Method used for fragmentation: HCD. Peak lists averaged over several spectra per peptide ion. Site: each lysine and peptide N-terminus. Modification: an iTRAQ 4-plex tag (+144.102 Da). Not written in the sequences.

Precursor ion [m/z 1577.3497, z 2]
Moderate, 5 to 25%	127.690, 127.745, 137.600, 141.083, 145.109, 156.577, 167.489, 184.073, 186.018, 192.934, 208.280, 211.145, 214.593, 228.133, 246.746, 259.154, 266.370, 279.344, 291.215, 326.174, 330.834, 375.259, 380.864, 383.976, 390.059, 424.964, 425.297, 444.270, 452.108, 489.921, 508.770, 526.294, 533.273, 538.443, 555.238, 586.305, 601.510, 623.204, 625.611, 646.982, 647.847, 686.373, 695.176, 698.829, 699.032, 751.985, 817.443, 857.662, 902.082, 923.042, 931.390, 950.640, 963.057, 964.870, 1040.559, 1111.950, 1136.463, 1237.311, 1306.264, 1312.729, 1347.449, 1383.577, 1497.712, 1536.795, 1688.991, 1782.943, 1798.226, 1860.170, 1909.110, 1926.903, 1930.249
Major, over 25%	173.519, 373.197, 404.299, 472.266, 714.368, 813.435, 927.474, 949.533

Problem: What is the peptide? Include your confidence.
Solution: NNVNQVNISPIDIYISYISTLEDLK
Match confidence: 0.99

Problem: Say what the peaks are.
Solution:
145.109 tag ion
259.154 b1
291.215 y1
326.174 internal PID
373.197 b2
404.299 y2
444.270 a3
472.266 b3
586.305 b4
686.373 a5
714.368 b5
813.435 b6
927.474 b7
949.533 y7
1040.559 b8
1312.729 y10